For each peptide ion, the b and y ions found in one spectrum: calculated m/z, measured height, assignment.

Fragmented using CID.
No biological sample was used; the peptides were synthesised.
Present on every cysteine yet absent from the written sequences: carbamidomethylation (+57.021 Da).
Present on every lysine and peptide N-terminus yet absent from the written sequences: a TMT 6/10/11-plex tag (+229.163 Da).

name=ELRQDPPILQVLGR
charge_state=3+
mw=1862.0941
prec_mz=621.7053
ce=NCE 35
314.703,1 b3++;
436.245,100 b5++;
496.816,1 y9++;
992.625,28 y9

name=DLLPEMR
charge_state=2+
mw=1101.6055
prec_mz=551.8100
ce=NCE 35
175.119,34 y1;
306.159,59 y2;
345.197,36 b1;
435.202,1 y3;
458.281,23 b2;
532.255,9 y4;
571.365,49 b3;
645.339,13 y5;
668.418,2 b4;
758.423,34 y6;
797.461,64 b5;
928.501,100 b6

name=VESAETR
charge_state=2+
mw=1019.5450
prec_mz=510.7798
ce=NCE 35
175.119,5 y1;
276.167,69 y2;
329.239,4 b1;
458.281,10 b2;
476.246,3 y4;
545.313,3 b3;
563.278,7 y5;
616.350,13 b4;
692.321,6 y6;
745.393,100 b5;
846.441,8 b6

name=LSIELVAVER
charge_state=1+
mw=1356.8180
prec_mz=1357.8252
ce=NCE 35
430.286,7 b2;
474.267,2 y4;
543.370,9 b3;
573.336,2 y5;
672.413,52 b4;
686.420,25 y6;
785.497,63 b5;
815.462,2 y7;
884.565,90 b6;
928.546,4 y8;
955.603,100 b7;
1015.578,6 y9;
1054.671,59 b8;
1183.714,82 b9

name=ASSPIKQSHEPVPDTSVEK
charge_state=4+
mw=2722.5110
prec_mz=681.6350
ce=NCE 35
376.276,9 y1;
465.610,4 b9+++;
502.777,29 y7++;
505.318,38 y2;
508.624,29 b10+++;
521.837,1 b6++;
540.975,16 b11+++;
573.998,100 b12+++;
585.866,2 b7++;
600.837,10 y9++;
604.387,11 y3;
606.349,3 b13+++;
629.382,3 b8++;
644.691,28 b14+++;
665.359,7 y10++;
691.419,8 y4;
697.911,10 b9++;
707.384,12 b16+++;
733.888,12 y11++;
740.407,20 b17+++;
762.433,38 b10++;
777.404,1 y12++;
783.421,16 b18+++;
792.466,9 y5;
810.959,2 b11++;
860.493,53 b12++;
907.493,2 y6;
966.533,2 b14++;
1004.546,21 y7;
1017.057,2 b15++;
1060.573,1 b16++;
1200.667,2 y9

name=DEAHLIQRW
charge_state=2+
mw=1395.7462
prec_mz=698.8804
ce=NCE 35
301.674,3 y4++;
341.672,17 b4++;
345.197,39 b1;
358.216,6 y5++;
361.198,3 y2;
398.214,22 b5++;
454.756,15 b6++;
462.264,3 y7++;
474.240,40 b2;
489.257,14 y3;
518.785,14 b7++;
545.277,34 b3;
596.835,100 b8++;
602.341,25 y4;
682.336,54 b4;
715.425,16 y5;
795.420,35 b5;
852.484,24 y6;
908.504,27 b6;
923.521,41 y7;
1036.562,12 b7;
1052.564,32 y8